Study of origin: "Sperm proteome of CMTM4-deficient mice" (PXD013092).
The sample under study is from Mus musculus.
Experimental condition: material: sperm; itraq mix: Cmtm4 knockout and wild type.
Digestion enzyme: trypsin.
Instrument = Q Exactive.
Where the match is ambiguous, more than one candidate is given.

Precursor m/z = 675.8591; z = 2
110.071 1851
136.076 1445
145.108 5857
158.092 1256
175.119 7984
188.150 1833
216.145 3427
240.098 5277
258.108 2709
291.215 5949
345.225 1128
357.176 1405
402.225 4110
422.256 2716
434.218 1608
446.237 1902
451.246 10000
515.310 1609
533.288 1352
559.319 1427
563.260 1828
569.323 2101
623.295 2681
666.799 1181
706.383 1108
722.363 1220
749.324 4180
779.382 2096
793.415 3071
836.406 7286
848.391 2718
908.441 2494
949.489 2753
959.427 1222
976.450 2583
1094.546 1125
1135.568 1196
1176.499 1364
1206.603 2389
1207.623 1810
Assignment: [+144.1021]-AWIGGVGDC[+57.0215]K[+144.1021] (very high)
Mods: an iTRAQ 4-plex tag on the N-terminus, carbamidomethylation on C9 and an iTRAQ 4-plex tag on K10
Elemental formula: C54[13C]6H95N15[15N]2O16S
Theoretical neutral mass: 1349.7005 Da
Precursor error: +2.3 ppm
Intensity explained: 46%
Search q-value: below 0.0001
Neutral mass: 1349.704 Da
Stretches of unproven order: G7-D8
Annotated peaks:
  145.108 tag ion
  188.150 a1
  216.145 b1
  291.215 y1
  402.225 b2
  434.218 y2-NH3
  451.246 y2
  515.310 b3
  623.295 y4
  722.363 y5
  779.382 y6
  836.406 y7
  949.489 y8
  1135.568 y9